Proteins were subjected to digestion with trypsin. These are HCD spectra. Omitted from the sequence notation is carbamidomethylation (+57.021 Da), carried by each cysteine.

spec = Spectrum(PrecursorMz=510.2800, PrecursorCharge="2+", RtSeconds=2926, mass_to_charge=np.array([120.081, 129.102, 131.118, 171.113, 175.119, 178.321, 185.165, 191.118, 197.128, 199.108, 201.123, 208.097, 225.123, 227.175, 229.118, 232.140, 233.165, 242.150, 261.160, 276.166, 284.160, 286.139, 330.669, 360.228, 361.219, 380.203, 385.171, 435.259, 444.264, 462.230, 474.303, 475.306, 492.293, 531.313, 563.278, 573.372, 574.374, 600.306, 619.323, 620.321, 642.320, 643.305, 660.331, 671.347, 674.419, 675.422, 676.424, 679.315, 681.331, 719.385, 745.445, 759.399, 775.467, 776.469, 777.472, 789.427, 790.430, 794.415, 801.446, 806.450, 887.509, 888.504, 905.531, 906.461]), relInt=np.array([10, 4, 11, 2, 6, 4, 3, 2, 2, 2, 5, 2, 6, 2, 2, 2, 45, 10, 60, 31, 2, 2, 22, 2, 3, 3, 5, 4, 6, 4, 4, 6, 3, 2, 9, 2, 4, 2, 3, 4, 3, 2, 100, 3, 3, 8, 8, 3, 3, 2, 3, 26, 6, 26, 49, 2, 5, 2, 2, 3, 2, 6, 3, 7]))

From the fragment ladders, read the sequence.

Precursor (2+) at m/z 510.2800: neutral mass 1018.545 Da.

y ions, from the C-terminus, starting at water plus a proton (19.018):
y1 175.119: +156.101 = R
y2 276.166: +101.047 = T
y 462.230: +186.064 = a gap consistent with W, or A + D, or E + G
y 563.278: +101.048 = T
y 660.331: +97.053 = P
y 759.399: +99.068 = V
y 906.461: +147.062 = F
Subtracting the last y ion from MH+: 113.09 = L/I

b ladder as read from the N-terminus, with a proton (1.007) as the base:
b2 261.160: +260.153 = a gap consistent with F + L/I
b3 360.228: +99.068 = V

From these steps alone: LFVPT[186.064]TR. I and L are not distinguished.

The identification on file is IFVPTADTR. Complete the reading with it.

The gap of 186.064 is AD, calculated 186.064.
Peptide mass: 1018.545 Da (calculated).

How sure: 99%
Fragment matches:
  175.119 y1
  276.166 y2
  462.230 y4
  563.278 y5
  660.331 y6
  330.669 y6^2
  759.399 y7
  380.203 y7^2
  906.461 y8
  261.160 b2
  360.228 b3
  642.320 y6-18
  643.305 y6-17
  233.165 a2
  171.113 PT-28 internal
  197.128 VP internal
  199.108 PT internal
  385.171 PTAD internal
  120.081 immonium F
Probable second peptide in the scan: KATNGQALTLAAIEK (3+, m/z 510.30): y5 531.313, b6 600.306, b7 671.347, y7 745.445